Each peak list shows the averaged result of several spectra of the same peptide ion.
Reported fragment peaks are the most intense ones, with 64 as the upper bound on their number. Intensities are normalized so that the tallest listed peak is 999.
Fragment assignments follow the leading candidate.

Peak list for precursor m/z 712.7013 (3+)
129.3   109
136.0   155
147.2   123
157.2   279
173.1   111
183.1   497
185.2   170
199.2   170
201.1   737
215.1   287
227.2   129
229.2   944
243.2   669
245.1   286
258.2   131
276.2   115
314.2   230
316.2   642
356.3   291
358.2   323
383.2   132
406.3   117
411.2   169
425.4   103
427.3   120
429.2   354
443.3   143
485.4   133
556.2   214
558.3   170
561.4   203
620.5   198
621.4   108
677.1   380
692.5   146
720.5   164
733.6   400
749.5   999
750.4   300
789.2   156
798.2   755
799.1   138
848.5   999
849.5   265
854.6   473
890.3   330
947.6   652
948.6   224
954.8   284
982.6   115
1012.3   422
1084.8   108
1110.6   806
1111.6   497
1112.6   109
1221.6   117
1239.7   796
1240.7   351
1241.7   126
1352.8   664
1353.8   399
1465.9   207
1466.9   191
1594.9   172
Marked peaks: 147.2 y1 +K, 276.2 y2 +E, 561.4 y4 +RE, 692.5 y5 +M, 749.5 y6 +G, 848.5 y7 +V, 947.6 y8 +V, 1110.6 y9 +Y, 556.2 y9(2+), 1239.7 y10 +E, 620.5 y10(2+), 1352.8 y11 +L, 677.1 y11(2+), 1465.9 y12 +I, 733.6 y12(2+), 1594.9 y13 +E, 798.2 y13(2+), 854.6 y14(2+) +I, 890.3 y15(2+) +A, 954.8 y16(2+) +E, 1012.3 y17(2+) +D, 229.2 b2 +LD, 358.2 b3 +E, 429.2 b4 +A, 215.1 b4(2+), 258.2 y2-H2O, 1221.6 y10-H2O, 411.2 b4-H2O, 201.1 a2, 750.4 y6+i, 849.5 y7+i, 948.6 y8+i, 1111.6 y9+i, 1240.7 y10+i, 1353.8 y11+i, 1466.9 y12+i
Call: LDEAIEILEYVVGMREEK [almost certain, 99%]
PTMs: none | Calculated monoisotopic mass: 2135.0820 Da | Explained intensity: 72%

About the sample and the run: Taxon: Zea mays. Tandem mass spectra were obtained by HCD. Fragment tolerance: 0.5 m/z.